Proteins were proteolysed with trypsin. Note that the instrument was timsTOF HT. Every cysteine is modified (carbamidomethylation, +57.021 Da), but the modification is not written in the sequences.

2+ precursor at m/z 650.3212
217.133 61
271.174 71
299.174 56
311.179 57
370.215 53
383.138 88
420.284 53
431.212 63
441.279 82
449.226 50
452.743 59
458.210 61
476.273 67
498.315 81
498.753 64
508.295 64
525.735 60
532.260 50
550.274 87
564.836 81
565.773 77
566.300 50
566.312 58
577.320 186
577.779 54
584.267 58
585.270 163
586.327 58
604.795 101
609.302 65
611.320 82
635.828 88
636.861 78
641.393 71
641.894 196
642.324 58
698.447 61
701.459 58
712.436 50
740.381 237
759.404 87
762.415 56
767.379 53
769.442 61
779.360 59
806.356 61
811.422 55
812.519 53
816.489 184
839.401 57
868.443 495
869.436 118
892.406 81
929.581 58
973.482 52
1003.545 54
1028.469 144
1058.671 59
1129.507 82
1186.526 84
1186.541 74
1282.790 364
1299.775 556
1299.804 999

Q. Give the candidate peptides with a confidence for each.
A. IGTCGAYTTDLK
Conf.: 0.99

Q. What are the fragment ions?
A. 431.212 int TTDL, 476.273 y4, 577.320 y5, 740.381 y6, 806.356 b8-H2O, 811.422 y7, 868.443 y8, 1028.469 y9, 1186.541 y11

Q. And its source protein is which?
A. Uridine phosphorylase (deoD, A0A3M7TEY6), residues 88 to 99.

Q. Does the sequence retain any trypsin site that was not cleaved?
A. No site was missed.

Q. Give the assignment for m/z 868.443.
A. The peak at m/z 868.443 is assigned to y8, which represents the last 8 residues (GAYTTDLK), charge 1+.